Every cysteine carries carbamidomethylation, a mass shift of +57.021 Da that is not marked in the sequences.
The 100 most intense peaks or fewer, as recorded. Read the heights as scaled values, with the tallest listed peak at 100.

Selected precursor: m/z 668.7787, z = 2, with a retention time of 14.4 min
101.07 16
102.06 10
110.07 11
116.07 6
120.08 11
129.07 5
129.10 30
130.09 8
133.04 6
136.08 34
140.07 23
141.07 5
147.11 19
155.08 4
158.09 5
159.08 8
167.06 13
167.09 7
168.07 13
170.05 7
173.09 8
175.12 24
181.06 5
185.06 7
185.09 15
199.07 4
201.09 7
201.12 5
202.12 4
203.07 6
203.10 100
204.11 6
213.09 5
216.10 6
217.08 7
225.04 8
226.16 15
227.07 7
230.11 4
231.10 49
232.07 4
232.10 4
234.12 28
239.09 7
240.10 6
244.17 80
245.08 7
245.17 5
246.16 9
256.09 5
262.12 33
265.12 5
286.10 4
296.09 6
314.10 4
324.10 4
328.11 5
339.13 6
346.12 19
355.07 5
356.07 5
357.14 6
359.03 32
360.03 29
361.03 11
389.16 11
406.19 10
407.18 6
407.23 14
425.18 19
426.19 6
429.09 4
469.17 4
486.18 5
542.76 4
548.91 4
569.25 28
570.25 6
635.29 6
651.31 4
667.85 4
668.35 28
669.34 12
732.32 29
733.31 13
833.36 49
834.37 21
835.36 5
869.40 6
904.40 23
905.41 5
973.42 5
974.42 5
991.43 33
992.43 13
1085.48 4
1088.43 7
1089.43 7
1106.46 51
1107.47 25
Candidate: TEDSATYYCAR (prob. 0.99)
Modifications: only the fixed ones
Chemical formula: C55H81N15O22S
Precursor error: +2.0 ppm
Bonds covered: 9 of 10
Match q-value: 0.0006
Stretches of unproven order: T1-E2
Peak labels: 102.06 -> Imm-E; 133.04 -> Imm-C(cam); 136.08 -> Imm-Y; 141.07 -> internal-SA-H2O; 155.08 -> internal-AT-H2O; 158.09 -> y1-NH3; 159.08 -> internal-SA; 173.09 -> internal-AT; 175.12 -> y1; 185.06 -> internal-DS-H2O; 203.07 -> internal-DS; 203.10 -> a2; 204.11 -> a2 iso1; 213.09 -> b2-H2O; 217.08 -> internal-ED-CO; 227.07 -> internal-ED-H2O; 231.10 -> b2; 232.07 -> internal-CA; 232.10 -> b2 iso1; 245.08 -> internal-ED; 246.16 -> y2; 265.12 -> internal-TY; 324.10 -> internal-YC; 328.11 -> b3-H2O; 346.12 -> b3; 389.16 -> y3-NH3; 406.19 -> y3; 486.18 -> b5-H2O; 569.25 -> y4; 732.32 -> y5; 733.31 -> y5 iso1; 833.36 -> y6; 834.37 -> y6 iso1; 904.40 -> y7; 905.41 -> y7 iso1; 973.42 -> y8-H2O; 974.42 -> y8-H2O iso1; 991.43 -> y8; 992.43 -> y8 iso1; 1106.46 -> y9; 1107.47 -> y9 iso1

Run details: Proteins were subjected to digestion with trypsin. Instrument = Q Exactive HF; fragmentation = HCD.